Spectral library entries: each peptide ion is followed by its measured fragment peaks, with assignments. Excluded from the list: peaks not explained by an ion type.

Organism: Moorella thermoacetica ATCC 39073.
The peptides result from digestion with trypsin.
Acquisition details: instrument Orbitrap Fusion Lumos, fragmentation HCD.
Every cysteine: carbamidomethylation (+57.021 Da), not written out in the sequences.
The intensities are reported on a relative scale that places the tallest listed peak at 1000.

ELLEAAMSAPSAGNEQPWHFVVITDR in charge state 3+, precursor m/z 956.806
```text
1952.98 | 81 y17,
1855.90 | 53 y16,
1697.83 | 112 y14,
1526.78 | 105 y12,
1397.73 | 196 y11,
1269.67 | 1000 y10,
1172.62 | 109 y9,
1121.56 | 78 y20^2,
1056.52 | 167 y19^2 13C,
1056.02 | 97 y19^2,
1012.50 | 140 y18^2,
1003.99 | 56 y18-17^2,
986.54 | 300 y8,
976.99 | 607 y17^2,
968.47 | 141 y17-17^2,
928.46 | 55 y16^2,
919.45 | 95 y16-18^2,
884.94 | 74 y15^2,
849.49 | 312 y7,
754.88 | 60 y12-18^2,
702.41 | 200 y6,
690.86 | 73 y11-17^2,
627.35 | 92 b6,
603.35 | 269 y5,
538.30 | 100 b5-18,
504.28 | 216 y4,
485.26 | 53 b4,
467.25 | 103 b4-18,
427.26 | 54 int LLEA,
427.19 | 62 int PSAGN,
391.19 | 223 y3,
385.21 | 80 int LEAA,
356.22 | 107 b3,
338.21 | 122 b3-18,
314.17 | 240 int LEA,
272.12 | 70 int EAA,
243.13 | 567 b2,
227.18 | 63 int LL,
225.12 | 76 b2-18,
215.14 | 383 a2,
201.09 | 81 int EA,
175.12 | 281 y1
```
Conf.: firm, 99%